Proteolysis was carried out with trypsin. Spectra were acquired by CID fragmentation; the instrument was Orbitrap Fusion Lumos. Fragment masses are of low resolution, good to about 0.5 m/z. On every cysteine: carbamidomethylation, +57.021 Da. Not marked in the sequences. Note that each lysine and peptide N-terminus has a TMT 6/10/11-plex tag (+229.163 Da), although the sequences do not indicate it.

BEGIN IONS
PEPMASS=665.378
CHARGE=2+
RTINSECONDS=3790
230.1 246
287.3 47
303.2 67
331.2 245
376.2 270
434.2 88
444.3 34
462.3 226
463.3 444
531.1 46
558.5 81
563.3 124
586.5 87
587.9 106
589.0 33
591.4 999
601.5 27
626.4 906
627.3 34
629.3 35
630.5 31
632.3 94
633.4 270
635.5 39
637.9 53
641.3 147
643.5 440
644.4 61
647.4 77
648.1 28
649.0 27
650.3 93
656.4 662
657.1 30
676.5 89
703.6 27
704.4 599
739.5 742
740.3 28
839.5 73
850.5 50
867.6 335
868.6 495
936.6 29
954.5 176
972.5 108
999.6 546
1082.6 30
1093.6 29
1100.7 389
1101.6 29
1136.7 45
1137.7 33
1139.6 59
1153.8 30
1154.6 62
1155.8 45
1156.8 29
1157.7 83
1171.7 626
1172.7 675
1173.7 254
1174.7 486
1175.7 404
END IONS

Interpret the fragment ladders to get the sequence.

Charge 2+ and m/z 665.378 put the neutral mass of the precursor at 1328.741 Da.

y series | from C-terminus | start H2O + H+ (19.018):
y1 376.2: +357.2 = K(+229.16)
y2 463.3: +87.1 = S
y3 626.4: +163.1 = Y
y4 739.5: +113.1 = L/I
y5 868.6: +129.1 = E
y6 999.6: +131.0 = M
Gap between the last y ion and the whole peptide (MH+): 330.1 = T with the terminal +229.16

b series, read from the N-terminus, beginning at a proton (1.007):
b1 331.2: +330.2 = T with the terminal +229.16
b2 462.3: +131.1 = M
b3 591.4: +129.1 = E
b4 704.4: +113.0 = L/I
b5 867.6: +163.2 = Y
b6 954.5: +86.9 = S
From the last b ion up to MH+ less water: 357.2 = K(+229.16)

The peptide in the match is TMEIYSK, at 1328.742 Da by calculation. Telling L from I takes more than these masses.

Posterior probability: 99%
Fragment ions:
- y1, 376.2
- y2, 463.3
- y3, 626.4
- y4, 739.5
- y5, 868.6
- y6, 999.6
- b1, 331.2
- b2, 462.3
- b3, 591.4
- b4, 704.4
- b5, 867.6
- b6, 954.5
- y5-H2O, 850.5
- b2-H2O, 444.3
- b6-H2O, 936.6
- a1, 303.2
- a2, 434.2
- a3, 563.3
- a5, 839.5
- prec-H2O^2, 656.4
- y3 isotope, 627.3
- y4 isotope, 740.3